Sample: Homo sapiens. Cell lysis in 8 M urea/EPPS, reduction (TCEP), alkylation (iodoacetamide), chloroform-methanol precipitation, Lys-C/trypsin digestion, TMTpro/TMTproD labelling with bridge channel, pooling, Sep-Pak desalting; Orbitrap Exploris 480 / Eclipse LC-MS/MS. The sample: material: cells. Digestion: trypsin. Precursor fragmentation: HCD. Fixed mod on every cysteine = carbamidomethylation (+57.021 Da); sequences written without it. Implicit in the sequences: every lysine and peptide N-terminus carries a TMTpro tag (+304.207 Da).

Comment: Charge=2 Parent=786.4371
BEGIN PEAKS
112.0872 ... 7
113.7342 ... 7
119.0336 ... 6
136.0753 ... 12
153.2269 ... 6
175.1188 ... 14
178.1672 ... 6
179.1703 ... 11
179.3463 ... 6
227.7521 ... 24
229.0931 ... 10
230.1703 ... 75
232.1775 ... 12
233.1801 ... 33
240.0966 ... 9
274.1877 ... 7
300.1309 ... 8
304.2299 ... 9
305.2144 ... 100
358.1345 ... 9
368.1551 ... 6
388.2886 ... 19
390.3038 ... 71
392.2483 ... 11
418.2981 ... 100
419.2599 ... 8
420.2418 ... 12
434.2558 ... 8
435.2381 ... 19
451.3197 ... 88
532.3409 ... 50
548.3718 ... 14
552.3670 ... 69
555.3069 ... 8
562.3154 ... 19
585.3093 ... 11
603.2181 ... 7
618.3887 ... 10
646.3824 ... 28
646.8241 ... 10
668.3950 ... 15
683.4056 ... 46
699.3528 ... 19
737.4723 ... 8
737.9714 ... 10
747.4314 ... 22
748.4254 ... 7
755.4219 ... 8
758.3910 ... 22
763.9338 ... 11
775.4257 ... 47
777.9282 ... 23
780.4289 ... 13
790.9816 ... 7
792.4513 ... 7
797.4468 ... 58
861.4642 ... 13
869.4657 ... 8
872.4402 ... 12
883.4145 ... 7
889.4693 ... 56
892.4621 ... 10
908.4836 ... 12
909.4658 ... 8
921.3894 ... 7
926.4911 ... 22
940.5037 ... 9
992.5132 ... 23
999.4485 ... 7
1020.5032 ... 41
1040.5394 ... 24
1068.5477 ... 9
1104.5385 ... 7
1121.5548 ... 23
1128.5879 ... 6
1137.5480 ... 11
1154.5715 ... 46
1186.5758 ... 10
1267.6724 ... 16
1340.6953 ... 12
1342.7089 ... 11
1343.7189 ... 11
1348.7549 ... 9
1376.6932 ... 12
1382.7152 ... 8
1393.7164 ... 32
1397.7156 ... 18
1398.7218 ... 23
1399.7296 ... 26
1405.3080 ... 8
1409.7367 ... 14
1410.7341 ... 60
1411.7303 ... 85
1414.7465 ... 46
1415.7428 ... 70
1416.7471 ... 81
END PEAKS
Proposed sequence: INNENMTK
Certainty: almost certain
PTMs: only the fixed ones
Theoretical neutral mass: 1570.8634 Da
Precursor mass error: -2.4 ppm
Intensity explained: 47%
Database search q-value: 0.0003
Measured neutral mass: 1570.860 Da
Assigned peaks:
internal-NN: 229.0931
intact tag: 305.2144
internal-NNE: 358.1345
a1: 390.3038
b1: 418.2981
y1: 451.3197
b2: 532.3409
y2: 552.3670
a3: 618.3887
b3: 646.3824
y3: 683.4056
a4: 747.4314
b4: 775.4257
precursor-NH3²⁺: 777.9282
y4-NH3: 780.4289
y4: 797.4468
b5-NH3: 872.4402
b5: 889.4693
y5-H2O: 908.4836
y5-NH3: 909.4658
y5: 926.4911
a6: 992.5132
b6: 1020.5032
y6: 1040.5394
b7-NH3: 1104.5385
b7: 1121.5548
y7-NH3: 1137.5480
y7: 1154.5715